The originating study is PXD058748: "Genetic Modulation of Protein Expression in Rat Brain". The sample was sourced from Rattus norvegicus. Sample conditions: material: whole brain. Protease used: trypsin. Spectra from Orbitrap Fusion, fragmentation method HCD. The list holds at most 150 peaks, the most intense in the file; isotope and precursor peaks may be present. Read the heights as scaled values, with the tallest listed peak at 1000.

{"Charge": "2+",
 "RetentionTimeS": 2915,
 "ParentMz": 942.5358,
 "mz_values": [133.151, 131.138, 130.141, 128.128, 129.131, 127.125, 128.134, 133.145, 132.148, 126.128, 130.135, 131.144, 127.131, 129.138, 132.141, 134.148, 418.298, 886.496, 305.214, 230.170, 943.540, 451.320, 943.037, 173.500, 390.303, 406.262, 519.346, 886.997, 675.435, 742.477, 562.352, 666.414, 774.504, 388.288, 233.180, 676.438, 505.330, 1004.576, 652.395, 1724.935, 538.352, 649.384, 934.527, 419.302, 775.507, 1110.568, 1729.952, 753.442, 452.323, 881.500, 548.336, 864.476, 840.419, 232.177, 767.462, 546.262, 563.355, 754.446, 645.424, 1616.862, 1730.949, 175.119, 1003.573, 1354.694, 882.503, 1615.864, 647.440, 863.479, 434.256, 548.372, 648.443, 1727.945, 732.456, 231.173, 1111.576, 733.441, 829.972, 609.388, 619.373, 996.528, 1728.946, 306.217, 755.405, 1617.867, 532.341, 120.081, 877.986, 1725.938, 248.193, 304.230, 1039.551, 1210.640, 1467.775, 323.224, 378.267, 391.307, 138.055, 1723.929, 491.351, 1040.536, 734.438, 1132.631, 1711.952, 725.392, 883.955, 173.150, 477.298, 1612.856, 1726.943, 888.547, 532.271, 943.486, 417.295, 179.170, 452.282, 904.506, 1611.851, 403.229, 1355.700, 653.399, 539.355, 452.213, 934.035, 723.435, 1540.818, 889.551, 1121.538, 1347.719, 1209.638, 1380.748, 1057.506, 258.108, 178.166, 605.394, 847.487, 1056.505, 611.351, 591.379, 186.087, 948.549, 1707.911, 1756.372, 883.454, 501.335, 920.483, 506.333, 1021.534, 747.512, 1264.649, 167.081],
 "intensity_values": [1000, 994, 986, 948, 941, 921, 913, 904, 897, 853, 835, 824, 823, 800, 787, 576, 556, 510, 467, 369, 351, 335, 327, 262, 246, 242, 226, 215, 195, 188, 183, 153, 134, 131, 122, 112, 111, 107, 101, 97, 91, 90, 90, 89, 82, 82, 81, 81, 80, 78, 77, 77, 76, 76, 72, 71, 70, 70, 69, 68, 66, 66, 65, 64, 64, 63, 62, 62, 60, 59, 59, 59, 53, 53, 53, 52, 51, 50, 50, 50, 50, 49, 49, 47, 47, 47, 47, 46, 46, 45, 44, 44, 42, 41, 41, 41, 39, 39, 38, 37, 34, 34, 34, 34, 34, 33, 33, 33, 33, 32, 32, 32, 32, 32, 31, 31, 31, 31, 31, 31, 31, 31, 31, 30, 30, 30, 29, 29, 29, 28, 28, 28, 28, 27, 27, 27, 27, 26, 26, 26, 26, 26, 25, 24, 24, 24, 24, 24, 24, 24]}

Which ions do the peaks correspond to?
451.320 y1 +K[TMTpro] | 538.352 y2 +S | 652.395 y3 +N | 753.442 y4 +T | 881.500 y5 +Q | 996.528 y6 +D | 1110.568 y7 +N | 1209.638 y8 +V | 418.298 b1 +[TMTpro]-L | 505.330 b2 +S | 562.352 b3 +G | 675.435 b4 +I | 774.504 b5 +V | 888.547 b6 +N | 1003.573 b7 +D | 864.476 y5-NH3 | 390.303 a1 | 647.440 a4 | 305.214 tag ion | 126.128 reporter | 127.125 reporter | 127.131 reporter | 128.128 reporter | 128.134 reporter | 129.131 reporter | 129.138 reporter | 130.135 reporter | 130.141 reporter | 131.138 reporter | 131.144 reporter | 132.141 reporter | 132.148 reporter | 133.145 reporter | 133.151 reporter | 134.148 reporter | 306.217 tag ion iso1 | 391.307 a1 iso1 | 419.302 b1 iso1 | 452.323 y1 iso1 | 506.333 b2 iso1 | 539.355 y2 iso1 | 563.355 b3 iso1 | 653.399 y3 iso1 | 676.438 b4 iso1 | 754.446 y4 iso1 | 775.507 b5 iso1 | 882.503 y5 iso1 | 889.551 b6 iso1 | 1111.576 y7 iso1

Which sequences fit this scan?
* [TMTpro]-LSGIVNDQTNSK[TMTpro] [99%]